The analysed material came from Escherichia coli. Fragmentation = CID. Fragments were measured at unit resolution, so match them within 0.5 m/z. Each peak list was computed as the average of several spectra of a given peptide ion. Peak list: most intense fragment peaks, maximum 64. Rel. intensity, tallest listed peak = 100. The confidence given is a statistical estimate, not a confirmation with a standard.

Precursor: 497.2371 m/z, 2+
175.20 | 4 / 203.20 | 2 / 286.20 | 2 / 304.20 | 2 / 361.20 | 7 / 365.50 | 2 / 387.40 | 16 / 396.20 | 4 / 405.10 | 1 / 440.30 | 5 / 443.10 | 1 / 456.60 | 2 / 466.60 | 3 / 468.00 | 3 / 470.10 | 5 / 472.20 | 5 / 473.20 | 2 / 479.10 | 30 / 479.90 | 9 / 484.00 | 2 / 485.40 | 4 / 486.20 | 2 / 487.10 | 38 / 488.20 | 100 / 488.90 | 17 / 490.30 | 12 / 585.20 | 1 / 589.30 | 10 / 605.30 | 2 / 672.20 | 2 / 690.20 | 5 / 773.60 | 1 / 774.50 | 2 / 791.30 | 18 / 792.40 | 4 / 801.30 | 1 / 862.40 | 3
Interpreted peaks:
y3: 361.20
y4: 490.30
y5: 589.30
y6: 690.20
y7: 791.30
y7^2: 396.20
y8: 862.40
b3: 304.20
y4-18: 472.20
y7-18^2 or b4-18: 387.40
precursor-18^2: 488.20
y7 isotope: 792.40
Shortlist:
1. MATTVEADR 0.99
PTMs: none | Elemental formula: C39H68N12O16S | Calculated mass: 992.4597 Da | Bond coverage: 6 of 8 | Protein match: Ethanolamine ammonia-lyase small subunit (eutC, P19636) | Position in protein: 248-256 | Species: Escherichia coli | Order taken from the database: A7-R9